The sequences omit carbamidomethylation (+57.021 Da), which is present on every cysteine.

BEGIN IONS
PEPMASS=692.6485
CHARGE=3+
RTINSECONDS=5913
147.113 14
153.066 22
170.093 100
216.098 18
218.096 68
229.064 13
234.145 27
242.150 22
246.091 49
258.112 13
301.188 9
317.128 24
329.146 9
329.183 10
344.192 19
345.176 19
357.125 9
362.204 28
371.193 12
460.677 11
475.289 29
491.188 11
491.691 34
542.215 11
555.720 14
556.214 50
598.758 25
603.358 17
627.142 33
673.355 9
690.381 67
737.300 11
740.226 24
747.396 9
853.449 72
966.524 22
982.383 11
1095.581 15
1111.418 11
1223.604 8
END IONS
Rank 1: NMAEQIIQEIYSQIQSK with an iron(III) ion in place of three protons (+52.911 Da); the site is not settled
Posterior probability: 0.90
Protein's organism: Homo sapiens | Measured neutral mass: 2074.924 Da
Interpreted peaks: 147.113 is y1 | 216.098 is SQ internal | 218.096 is a2 | 229.064 is b2-NH3 | 234.145 is y2 | 242.150 is QI internal | 246.091 is b2 | 317.128 is b3 | 329.183 is SQI internal | 344.192 is y3-H2O | 345.176 is y3-NH3 | 362.204 is y3 | 371.193 is IQE internal | 475.289 is y4 | 627.142 is b5 | 673.355 is y6-NH3 | 690.381 is y6 | 740.226 is b6 | 853.449 is y7 | 966.524 is y8

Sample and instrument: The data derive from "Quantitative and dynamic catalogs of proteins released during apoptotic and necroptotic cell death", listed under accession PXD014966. The analysed material came from Homo sapiens. Protein cleavage by trypsin. Peptide fragmentation: HCD.